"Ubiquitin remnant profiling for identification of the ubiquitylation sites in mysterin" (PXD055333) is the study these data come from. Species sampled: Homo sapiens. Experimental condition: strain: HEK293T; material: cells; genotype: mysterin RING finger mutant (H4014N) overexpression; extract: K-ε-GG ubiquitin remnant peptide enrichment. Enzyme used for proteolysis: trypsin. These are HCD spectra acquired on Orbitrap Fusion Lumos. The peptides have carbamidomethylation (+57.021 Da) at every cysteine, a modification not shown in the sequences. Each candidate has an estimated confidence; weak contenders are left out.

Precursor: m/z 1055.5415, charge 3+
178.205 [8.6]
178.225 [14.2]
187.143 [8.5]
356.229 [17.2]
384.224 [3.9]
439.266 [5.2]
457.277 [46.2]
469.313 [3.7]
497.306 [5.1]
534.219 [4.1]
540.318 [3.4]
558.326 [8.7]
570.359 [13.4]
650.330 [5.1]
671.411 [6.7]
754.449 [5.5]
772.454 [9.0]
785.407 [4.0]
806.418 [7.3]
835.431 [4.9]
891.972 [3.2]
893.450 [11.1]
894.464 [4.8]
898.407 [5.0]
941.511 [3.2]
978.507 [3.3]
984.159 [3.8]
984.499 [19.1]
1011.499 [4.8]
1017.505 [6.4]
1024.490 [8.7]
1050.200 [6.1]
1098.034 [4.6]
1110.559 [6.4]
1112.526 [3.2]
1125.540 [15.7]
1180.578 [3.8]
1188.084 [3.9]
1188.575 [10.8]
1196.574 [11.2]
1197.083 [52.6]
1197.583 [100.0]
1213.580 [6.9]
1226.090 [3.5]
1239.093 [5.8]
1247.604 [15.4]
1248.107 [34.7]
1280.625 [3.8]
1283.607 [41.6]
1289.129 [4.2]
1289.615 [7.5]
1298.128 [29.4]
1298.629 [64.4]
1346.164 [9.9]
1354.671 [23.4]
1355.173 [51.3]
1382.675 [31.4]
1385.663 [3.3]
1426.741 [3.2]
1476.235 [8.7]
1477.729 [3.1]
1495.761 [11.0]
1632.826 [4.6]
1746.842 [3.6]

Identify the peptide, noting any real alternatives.
TLK(+114.04)LTTPTYGDLNHLVSATMSGVTTCLR
Estimated probability: 0.99

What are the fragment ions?
a2 187.143 | int(LK(+114.04)) 356.229 | b3-H2O 439.266 | b3 457.277 | int(LK(+114.04)L) 469.313 | int(PTYGD) 534.219 | int(K(+114.04)LTT) 558.326 | b4 570.359 | y5 650.330 | b5 671.411 | b6-H2O 754.449 | b6 772.454 | y7 806.418 | b14²⁺ 835.431 | b15²⁺ 891.972 | y8 893.450 | b16²⁺ 941.511 | y26³⁺ 984.159 | y9 1024.490 | y20²⁺ 1098.034 | y10 1125.540 | y22-H2O²⁺ 1188.084 | y22-NH3²⁺ 1188.575 | y11 1196.574 | y22²⁺ 1197.083 | y22²⁺ M+1 1197.583 | y23-NH3²⁺ 1239.093 | y23²⁺ 1247.604 | y23²⁺ M+1 1248.107 | y12 1283.607 | y24-H2O²⁺ 1289.129 | y24-NH3²⁺ 1289.615 | y24²⁺ 1298.128 | y24²⁺ M+1 1298.629 | y25-NH3²⁺ 1346.164 | y25²⁺ 1354.671 | y25²⁺ M+1 1355.173 | y13 1382.675 | y14 1495.761 | y15 1632.826